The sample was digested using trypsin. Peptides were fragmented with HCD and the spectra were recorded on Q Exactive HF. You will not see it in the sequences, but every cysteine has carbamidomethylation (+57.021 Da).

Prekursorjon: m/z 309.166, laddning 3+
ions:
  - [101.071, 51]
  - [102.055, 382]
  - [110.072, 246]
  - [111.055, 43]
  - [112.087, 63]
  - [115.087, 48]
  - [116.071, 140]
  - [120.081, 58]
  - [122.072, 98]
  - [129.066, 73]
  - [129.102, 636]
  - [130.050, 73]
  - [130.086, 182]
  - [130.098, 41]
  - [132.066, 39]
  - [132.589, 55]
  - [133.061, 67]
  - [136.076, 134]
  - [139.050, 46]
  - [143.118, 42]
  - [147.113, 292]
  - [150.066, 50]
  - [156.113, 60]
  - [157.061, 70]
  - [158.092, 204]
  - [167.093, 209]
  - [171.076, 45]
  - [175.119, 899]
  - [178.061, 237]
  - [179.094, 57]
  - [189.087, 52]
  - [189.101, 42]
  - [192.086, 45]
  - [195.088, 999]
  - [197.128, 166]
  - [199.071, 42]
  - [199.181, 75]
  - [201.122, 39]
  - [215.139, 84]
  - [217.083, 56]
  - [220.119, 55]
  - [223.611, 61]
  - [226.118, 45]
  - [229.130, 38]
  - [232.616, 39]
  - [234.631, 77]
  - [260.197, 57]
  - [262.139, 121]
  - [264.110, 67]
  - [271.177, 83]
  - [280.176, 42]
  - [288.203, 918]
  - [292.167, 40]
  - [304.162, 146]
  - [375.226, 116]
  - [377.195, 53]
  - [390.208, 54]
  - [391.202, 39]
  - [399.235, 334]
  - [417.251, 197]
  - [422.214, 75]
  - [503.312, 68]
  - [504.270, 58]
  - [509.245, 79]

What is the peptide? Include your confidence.
GHINSEIR
Chance of being right: 98%

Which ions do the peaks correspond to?
102.055: imm. E; 110.072: imm. H; 112.087: imm. R-NH3; 158.092: y1-NH3; 167.093: a2; 175.119: y1; 189.087: int(SE-CO); 195.088: b2; 199.071: int(SE-H2O); 217.083: int(SE); 271.177: y2-NH3; 280.176: a3; 288.203: y2; 399.235: y3-H2O; 422.214: b4; 509.245: b5

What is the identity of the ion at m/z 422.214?
m/z 422.214 is due to b4, that is, the first 4 residues (GHIN), charge 1+.

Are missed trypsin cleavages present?
The peptide contains none.

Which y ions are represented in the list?
y1 and y2.